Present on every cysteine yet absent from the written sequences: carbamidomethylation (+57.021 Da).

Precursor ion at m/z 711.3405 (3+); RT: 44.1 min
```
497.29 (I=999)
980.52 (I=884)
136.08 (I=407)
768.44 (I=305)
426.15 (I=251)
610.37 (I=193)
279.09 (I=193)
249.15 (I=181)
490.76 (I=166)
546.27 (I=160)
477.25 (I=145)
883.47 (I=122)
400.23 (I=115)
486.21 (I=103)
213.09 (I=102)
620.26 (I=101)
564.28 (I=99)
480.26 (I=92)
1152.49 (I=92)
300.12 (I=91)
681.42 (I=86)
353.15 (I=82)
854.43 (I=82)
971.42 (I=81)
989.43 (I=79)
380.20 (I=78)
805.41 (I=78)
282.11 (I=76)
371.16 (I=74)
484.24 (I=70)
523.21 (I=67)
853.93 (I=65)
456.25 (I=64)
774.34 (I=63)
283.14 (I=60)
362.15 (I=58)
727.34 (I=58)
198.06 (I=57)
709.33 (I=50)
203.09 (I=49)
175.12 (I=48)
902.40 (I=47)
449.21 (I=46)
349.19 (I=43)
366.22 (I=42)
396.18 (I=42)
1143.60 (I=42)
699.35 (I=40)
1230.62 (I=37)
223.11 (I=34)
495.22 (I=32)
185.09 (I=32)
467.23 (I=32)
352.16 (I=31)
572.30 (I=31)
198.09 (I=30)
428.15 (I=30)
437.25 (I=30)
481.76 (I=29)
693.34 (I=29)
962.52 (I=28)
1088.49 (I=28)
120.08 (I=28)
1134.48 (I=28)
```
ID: M[Oxidation]MFPPPGQSYPDSALPPQR
ID confidence: more likely than not
Could also be: MM[Oxidation]FPPPGQSYPDSALPPQR - less likely
Observed mass: 2131.000 Da
Matched peaks, assuming the first: 175.12 is y1+, 400.23 is y3+, 497.29 is y4+, 249.15 is y4++, 610.37 is y5+, 768.44 is y7+, 883.47 is y8+, 980.52 is y9+, 490.76 is y9++, 1143.60 is y10+, 572.30 is y10++, 1230.62 is y11+, 805.41 is y15++, 853.93 is y16++, 279.09 is b2+, 426.15 is b3+, 523.21 is b4+, 620.26 is b5+, 774.34 is b7+, 902.40 is b8+, 989.43 is b9+, 1152.49 is b10+, 480.26 is y4-NH3+, 962.52 is y9-H2O+, 481.76 is y9-H2O++, 699.35 is y13-H2O++, 362.15 is b3-CH4SO+, 971.42 is b9-H2O+, 1134.48 is b10-H2O+, 185.09 is internal PD-CO, 213.09 is internal PD, 282.11 is internal PDS-H2O, 283.14 is internal PGQ, 300.12 is internal PDS, 349.19 is internal PPPG, 371.16 is internal PDSA, 380.20 is internal PPGQ, 477.25 is internal PPPGQ, 484.24 is internal PDSAL, 564.28 is internal PPPGQS, 120.08 is imm F, 136.08 is imm Y, 854.43 is y16++ iso1

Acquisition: Material from Homo sapiens was analysed. Peptides were produced with trypsin as the protease. Dissociation method: HCD.